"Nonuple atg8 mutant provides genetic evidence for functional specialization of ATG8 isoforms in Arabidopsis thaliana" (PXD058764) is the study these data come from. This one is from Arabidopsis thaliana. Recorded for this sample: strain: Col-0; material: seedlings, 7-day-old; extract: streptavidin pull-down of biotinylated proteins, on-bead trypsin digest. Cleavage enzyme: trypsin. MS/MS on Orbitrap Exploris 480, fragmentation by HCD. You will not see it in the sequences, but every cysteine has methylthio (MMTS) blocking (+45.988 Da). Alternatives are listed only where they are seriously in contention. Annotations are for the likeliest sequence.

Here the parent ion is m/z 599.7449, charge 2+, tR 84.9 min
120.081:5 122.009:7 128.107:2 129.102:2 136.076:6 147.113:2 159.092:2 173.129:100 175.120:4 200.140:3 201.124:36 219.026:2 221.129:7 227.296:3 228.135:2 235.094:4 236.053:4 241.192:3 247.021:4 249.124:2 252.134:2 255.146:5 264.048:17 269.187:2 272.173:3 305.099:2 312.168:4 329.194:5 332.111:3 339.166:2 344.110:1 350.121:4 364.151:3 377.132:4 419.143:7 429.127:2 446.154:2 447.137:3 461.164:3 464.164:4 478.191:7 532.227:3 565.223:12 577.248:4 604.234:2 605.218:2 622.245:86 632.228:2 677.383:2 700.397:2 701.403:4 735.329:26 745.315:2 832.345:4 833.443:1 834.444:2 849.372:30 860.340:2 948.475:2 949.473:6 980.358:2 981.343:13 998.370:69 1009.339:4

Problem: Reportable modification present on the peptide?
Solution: None.

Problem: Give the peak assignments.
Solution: 175.120 = y_1, 272.173 = y_2, 329.194 = y_3, 478.191 = y_4, 565.223 = y_5, 622.245 = y_6, 735.329 = y_7, 849.372 = y_8, 998.370 = y_9, 201.124 = b_2, 350.121 = b_3, 464.164 = b_4, 577.248 = b_5, 255.146 = y_2-NH3, 312.168 = y_3-NH3, 461.164 = y_4-NH3, 604.234 = y_6-H2O, 605.218 = y_6-NH3, 832.345 = y_8-NH3, 980.358 = y_9-H2O, 981.343 = y_9-NH3, 332.111 = b_3-H2O, 446.154 = b_4-H2O, 447.137 = b_4-NH3, 173.129 = a_2, 200.140 = internal-NL-CO, 228.135 = internal-NL, 236.053 = internal-CN-CO, 264.048 = internal-CN, 377.132 = internal-LCN

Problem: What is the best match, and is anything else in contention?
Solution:
#1 SLCNLGSCGPR	confident, 99%